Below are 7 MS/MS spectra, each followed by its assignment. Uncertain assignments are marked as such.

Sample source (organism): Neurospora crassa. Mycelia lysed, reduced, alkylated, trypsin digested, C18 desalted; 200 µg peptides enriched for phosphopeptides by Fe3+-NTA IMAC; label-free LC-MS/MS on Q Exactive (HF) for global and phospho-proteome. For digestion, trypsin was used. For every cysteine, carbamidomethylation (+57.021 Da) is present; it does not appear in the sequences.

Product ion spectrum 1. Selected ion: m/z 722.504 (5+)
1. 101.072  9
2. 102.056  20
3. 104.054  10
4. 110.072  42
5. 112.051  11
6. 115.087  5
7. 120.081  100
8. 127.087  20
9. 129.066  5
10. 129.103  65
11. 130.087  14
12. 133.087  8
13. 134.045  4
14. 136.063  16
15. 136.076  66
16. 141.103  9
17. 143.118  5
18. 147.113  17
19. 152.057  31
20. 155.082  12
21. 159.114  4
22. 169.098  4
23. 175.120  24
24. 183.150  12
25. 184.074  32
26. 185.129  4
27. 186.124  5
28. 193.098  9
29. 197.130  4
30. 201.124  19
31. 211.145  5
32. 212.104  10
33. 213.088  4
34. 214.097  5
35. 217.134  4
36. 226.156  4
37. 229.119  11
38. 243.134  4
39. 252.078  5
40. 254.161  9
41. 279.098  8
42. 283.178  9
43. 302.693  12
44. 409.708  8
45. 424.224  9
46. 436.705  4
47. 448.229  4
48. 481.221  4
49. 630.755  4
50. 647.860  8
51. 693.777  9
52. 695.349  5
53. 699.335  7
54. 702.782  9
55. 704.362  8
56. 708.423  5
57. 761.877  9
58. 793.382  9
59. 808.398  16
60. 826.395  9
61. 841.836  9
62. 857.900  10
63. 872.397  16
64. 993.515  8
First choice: GPGVHHNFDDS[+79.9663]DSGYDLEDNGNKGKPFGM[+15.9949]GGYK picked at isotope +1
Probability correct: 65%
Not ruled out: GPGVHHNFDDSDS[+79.9663]GYDLEDNGNKGKPFGM[+15.9949]GGYK picked at isotope +1 [20%]
The peaks do not settle the modification site.
Measured neutral mass: 3607.484 Da (M+1 peak)
Matched peaks for the first candidate: 102.056 is Imm-E | 104.054 is Imm-M | 110.072 is Imm-H | 120.081 is Imm-F | 127.087 is a2 | 129.103 is y1-H2O | 130.087 is y1-NH3 | 136.076 is Imm-Y | 147.113 is y1 | 155.082 is b2 | 186.124 is KG internal | 201.124 is DL-CO internal | 212.104 is b3 | 226.156 is KP internal | 229.119 is DL internal | 243.134 is LE internal | 279.098 is YD internal | 283.178 is GKP internal | 424.224 is y4 | 436.705 is y8²⁺ | 448.229 is b5 | 481.221 is b9²⁺ | 630.755 is b12-H3PO4²⁺ | 699.335 is b7 | 702.782 is b14-H3PO4²⁺ | 793.382 is y15²⁺ | 808.398 is y8-CH4SO | 841.836 is b16-H3PO4²⁺ | 857.900 is y16²⁺ | 872.397 is y8 | 993.515 is y10-CH4SO

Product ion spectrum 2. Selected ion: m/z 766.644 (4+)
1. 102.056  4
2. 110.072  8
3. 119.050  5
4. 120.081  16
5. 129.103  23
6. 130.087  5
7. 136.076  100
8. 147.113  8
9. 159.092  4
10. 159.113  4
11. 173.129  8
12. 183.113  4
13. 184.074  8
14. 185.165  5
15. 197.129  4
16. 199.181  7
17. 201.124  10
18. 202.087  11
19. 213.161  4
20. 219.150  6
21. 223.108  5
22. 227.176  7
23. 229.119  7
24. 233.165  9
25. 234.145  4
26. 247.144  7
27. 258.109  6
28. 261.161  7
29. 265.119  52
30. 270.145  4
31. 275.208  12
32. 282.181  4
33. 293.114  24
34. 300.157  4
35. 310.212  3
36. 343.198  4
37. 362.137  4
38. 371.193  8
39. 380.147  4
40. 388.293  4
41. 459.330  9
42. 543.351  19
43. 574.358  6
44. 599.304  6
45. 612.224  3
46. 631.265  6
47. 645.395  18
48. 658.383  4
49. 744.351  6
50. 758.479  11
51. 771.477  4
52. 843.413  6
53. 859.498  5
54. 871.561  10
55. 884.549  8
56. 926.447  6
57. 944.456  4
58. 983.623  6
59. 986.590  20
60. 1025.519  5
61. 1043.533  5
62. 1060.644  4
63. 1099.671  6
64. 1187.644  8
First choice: YESYGWHIVTVLDGDNNLDLIADAIKK picked at isotope +1
Probability correct: 80%
Measured neutral mass: 3062.547 Da (M+1 peak)
Matched peaks: 102.056 is Imm-E | 110.072 is Imm-H | 129.103 is y1-H2O | 130.087 is y1-NH3 | 136.076 is Imm-Y | 147.113 is y1 | 159.092 is Imm-W | 173.129 is VT-CO internal | 183.113 is VT-H2O internal | 185.165 is IV-CO internal | 199.181 is LI-CO internal | 201.124 is VT internal | 213.161 is IV internal | 227.176 is LI internal | 229.119 is LD internal | 258.109 is ADA internal | 265.119 is a2 | 275.208 is y2 | 293.114 is b2 | 300.157 is IAD internal | 362.137 is b3-H2O | 371.193 is IADA internal | 380.147 is b3 | 388.293 is y3 | 459.330 is y4 | 574.358 is y5 | 645.395 is y6 | 758.479 is y7 | 871.561 is y8 | 986.590 is y9 | 1099.671 is y10

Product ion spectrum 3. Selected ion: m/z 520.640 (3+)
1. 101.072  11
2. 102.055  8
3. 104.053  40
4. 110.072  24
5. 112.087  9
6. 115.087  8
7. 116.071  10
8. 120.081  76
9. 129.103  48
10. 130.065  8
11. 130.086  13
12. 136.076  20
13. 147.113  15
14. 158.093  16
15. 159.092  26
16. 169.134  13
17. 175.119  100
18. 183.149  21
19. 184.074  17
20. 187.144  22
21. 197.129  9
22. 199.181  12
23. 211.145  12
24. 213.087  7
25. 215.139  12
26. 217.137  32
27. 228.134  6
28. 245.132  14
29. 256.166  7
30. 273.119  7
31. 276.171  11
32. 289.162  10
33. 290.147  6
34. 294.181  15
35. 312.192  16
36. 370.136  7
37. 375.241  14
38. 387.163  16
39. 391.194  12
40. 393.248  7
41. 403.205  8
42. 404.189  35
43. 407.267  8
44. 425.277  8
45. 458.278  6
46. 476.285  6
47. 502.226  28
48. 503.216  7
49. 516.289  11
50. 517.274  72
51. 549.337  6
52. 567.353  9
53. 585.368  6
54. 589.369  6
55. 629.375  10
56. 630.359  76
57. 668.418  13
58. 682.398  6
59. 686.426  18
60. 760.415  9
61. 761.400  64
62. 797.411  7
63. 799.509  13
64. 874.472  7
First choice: FKVPITIMLINN[+0.9840]R
Probability correct: 95%
Formula: C72H122N18O18S
Measured neutral mass: 1558.898 Da
Matched peaks: 104.053 is Imm-M | 112.087 is Imm-R-NH3 | 120.081 is Imm-F | 158.093 is y1-NH3 | 169.134 is VP-CO internal | 175.119 is y1 | 183.149 is PI-CO internal | 187.144 is IT-CO internal | 197.129 is VP internal | 211.145 is PI internal | 215.139 is IT internal | 217.137 is IM-CO internal | 228.134 is b4-NH3²⁺ | 245.132 is IM internal | 273.119 is y2-NH3 | 276.171 is b2 | 290.147 is y2 | 294.181 is PIT-H2O internal | 312.192 is PIT internal | 375.241 is b3 | 387.163 is y3-NH3 | 404.189 is y3 | 425.277 is PITI internal | 517.274 is y4 | 630.359 is y5 | 668.418 is b6-H2O | 686.426 is b6 | 761.400 is y6 | 799.509 is b7

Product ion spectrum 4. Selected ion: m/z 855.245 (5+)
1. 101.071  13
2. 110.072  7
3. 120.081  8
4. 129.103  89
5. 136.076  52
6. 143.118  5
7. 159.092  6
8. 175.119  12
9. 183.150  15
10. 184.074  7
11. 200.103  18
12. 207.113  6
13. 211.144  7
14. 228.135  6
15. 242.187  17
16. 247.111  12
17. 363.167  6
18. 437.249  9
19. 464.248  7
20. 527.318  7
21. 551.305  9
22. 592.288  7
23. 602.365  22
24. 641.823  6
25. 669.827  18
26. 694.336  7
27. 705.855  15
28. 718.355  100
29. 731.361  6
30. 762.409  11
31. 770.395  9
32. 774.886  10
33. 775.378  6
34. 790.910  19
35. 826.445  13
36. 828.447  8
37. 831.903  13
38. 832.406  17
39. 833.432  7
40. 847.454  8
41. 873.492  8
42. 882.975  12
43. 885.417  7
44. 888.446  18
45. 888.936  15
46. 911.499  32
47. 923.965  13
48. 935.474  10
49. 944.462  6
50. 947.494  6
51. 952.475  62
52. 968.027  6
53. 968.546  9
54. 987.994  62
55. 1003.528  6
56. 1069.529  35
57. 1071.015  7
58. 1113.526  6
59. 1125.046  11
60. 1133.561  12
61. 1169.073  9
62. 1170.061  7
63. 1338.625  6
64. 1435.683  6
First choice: LKPISTKPSHDGYVQLGIAQYAGALNSTWWDRDLSIGGR picked at isotope +1
Probability correct: 90%
Formula: C192H296N54O57
Measured neutral mass: 4271.189 Da (M+1 peak)
Matched peaks: 101.071 is Imm-Q | 110.072 is Imm-H | 136.076 is Imm-Y | 159.092 is Imm-W | 175.119 is y1 | 183.150 is PI-CO internal | 200.103 is AQ internal | 211.144 is PI internal | 228.135 is VQ internal | 242.187 is b2 | 363.167 is AQY internal | 437.249 is y8²⁺ | 527.318 is PISTK internal | 551.305 is b15³⁺ | 602.365 is y6 | 731.361 is y12²⁺ | 762.409 is b14²⁺ | 774.886 is y13²⁺ | 826.445 is b15²⁺ | 831.903 is y14²⁺ | 832.406 is y14²⁺+i | 873.492 is y8 | 888.446 is y15²⁺ | 911.499 is b17²⁺ | 923.965 is y16²⁺ | 952.475 is y17²⁺ | 987.994 is y18²⁺ | 1069.529 is y19²⁺ | 1125.046 is y20-NH3²⁺ | 1133.561 is y20²⁺ | 1169.073 is y21²⁺

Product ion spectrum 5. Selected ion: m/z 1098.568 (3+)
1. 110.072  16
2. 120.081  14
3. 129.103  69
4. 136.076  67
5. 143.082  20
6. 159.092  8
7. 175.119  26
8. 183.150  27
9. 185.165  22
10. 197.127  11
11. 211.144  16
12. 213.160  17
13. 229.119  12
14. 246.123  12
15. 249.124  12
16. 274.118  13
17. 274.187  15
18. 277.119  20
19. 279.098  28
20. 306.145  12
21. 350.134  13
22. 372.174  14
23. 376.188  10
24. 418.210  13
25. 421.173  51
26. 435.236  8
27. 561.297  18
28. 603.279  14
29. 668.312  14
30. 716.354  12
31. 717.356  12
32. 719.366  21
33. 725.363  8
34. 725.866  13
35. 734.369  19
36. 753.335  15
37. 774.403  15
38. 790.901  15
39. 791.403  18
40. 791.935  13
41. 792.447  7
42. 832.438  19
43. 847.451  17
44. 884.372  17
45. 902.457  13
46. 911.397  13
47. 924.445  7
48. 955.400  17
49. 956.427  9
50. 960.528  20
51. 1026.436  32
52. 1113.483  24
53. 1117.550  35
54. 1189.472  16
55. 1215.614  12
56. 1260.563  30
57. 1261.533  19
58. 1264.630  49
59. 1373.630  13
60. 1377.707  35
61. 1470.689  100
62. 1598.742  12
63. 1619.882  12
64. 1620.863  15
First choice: AAYDVTLKPHHSFLIKPIFSAAMSACPYR picked at isotope +2
Probability correct: 99%
Formula: C152H231N39O39S2
Measured neutral mass: 3292.682 Da (M+2 peak)
Matched peaks: 110.072 is Imm-H | 120.081 is Imm-F | 136.076 is Imm-Y | 143.082 is b2 | 175.119 is y1 | 183.150 is PI-CO internal | 211.144 is PI internal | 279.098 is YD internal | 306.145 is b3 | 350.134 is AYD internal | 418.210 is y3-NH3 | 421.173 is b4 | 435.236 is y3 | 603.279 is b6-H2O | 716.354 is b7-H2O | 717.356 is b7-H2O+i | 719.366 is PHHSFL internal | 725.363 is b13-H2O²⁺ | 725.866 is b13-NH3²⁺ | 734.369 is b7 | 753.335 is y6 | 790.901 is b14²⁺ | 791.403 is b14²⁺+i | 847.451 is b15²⁺ | 884.372 is y7 | 955.400 is y8 | 1026.436 is y9 | 1113.483 is y10 | 1215.614 is y21²⁺ | 1260.563 is y11 | 1373.630 is y12 | 1377.707 is y24-H2O²⁺ | 1470.689 is y13

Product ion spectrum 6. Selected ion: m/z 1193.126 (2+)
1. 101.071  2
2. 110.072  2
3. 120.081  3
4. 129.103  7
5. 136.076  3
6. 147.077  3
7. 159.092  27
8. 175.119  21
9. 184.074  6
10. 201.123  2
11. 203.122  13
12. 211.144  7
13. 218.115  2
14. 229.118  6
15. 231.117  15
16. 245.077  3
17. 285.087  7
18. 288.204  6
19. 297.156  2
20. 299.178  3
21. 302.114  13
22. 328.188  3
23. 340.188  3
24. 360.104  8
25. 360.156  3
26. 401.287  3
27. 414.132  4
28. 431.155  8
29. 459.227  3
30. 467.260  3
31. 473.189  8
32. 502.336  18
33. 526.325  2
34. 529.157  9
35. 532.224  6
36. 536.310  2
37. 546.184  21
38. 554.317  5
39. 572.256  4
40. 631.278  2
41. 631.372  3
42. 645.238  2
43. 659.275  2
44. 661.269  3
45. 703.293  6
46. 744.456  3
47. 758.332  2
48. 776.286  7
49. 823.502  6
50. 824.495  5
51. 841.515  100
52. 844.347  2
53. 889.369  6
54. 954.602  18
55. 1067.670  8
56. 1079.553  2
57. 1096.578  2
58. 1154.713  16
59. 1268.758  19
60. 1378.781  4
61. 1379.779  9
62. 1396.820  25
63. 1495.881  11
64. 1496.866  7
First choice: MVWDEDLVQNSLLPLETLIR picked at isotope +1
Probability correct: 99%
Formula: C107H174N26O33S
Measured neutral mass: 2384.237 Da (M+1 peak)
Matched peaks: 101.071 is Imm-Q | 159.092 is Imm-W | 175.119 is y1 | 201.123 is SL internal | 203.122 is a2 | 211.144 is LP internal | 229.118 is DL internal | 231.117 is b2 | 245.077 is DE internal | 288.204 is y2 | 302.114 is WD internal | 328.188 is DLV internal | 340.188 is PLE internal | 360.104 is DED internal | 401.287 is y3 | 431.155 is WDE internal | 473.189 is DEDL internal | 502.336 is y4 | 532.224 is b4 | 546.184 is WDED internal | 554.317 is PLETL internal | 631.372 is y5 | 661.269 is b5 | 744.456 is y6 | 776.286 is b6 | 823.502 is y7-H2O | 824.495 is y7-NH3 | 841.515 is y7 | 889.369 is b7 | 954.602 is y8 | 1067.670 is y9 | 1154.713 is y10 | 1268.758 is y11 | 1379.779 is y12-NH3 | 1396.820 is y12 | 1495.881 is y13

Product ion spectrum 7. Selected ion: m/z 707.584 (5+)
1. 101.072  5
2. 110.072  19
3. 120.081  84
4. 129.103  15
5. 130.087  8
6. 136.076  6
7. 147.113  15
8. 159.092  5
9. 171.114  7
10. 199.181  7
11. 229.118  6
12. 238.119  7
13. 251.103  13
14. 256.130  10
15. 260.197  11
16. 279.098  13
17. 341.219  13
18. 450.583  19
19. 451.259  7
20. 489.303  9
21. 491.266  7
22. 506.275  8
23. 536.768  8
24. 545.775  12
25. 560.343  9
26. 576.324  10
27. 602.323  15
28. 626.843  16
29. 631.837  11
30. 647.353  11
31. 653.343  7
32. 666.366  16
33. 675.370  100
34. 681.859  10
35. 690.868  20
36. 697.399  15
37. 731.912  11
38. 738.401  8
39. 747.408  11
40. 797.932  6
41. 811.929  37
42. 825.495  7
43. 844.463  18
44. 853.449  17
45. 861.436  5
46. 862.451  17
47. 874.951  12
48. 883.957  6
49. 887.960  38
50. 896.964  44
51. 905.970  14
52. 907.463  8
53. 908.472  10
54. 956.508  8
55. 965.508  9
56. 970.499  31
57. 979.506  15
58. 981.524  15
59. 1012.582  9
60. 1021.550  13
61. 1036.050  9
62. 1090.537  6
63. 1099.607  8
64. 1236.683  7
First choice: SSASLRPLTVSHGSLETSFLIPTGLHFHATQLK picked at isotope +1
Probability correct: 99%
Formula: C159H254N44O47
Measured neutral mass: 3532.884 Da (M+1 peak)
Matched peaks: 101.072 is Imm-Q | 110.072 is Imm-H | 120.081 is Imm-F | 129.103 is y1-H2O | 130.087 is y1-NH3 | 147.113 is y1 | 171.114 is GL internal | 238.119 is PTG-H2O internal | 256.130 is PTG internal | 260.197 is y2 | 450.583 is y12³⁺ | 489.303 is y4 | 491.266 is y8²⁺ | 506.275 is PTGLH internal | 560.343 is y5 | 576.324 is y10²⁺ | 602.323 is b6 | 626.843 is y11²⁺ | 647.353 is b13²⁺ | 653.343 is b19³⁺ | 666.366 is y12-H2O²⁺ | 675.370 is y12²⁺ | 681.859 is b14-H2O²⁺ | 690.868 is b14²⁺ | 697.399 is y6 | 731.912 is y13²⁺ | 738.401 is b15-H2O²⁺ | 747.408 is b15²⁺ | 811.929 is b16²⁺ | 844.463 is y7 | 853.449 is b17-H2O²⁺ | 862.451 is b17²⁺ | 896.964 is b18-H2O²⁺ | 905.970 is b18²⁺ | 970.499 is b19-H2O²⁺ | 979.506 is b19²⁺ | 981.524 is y8 | 1012.582 is b10 | 1036.050 is b20²⁺ | 1099.607 is b11 | 1236.683 is b12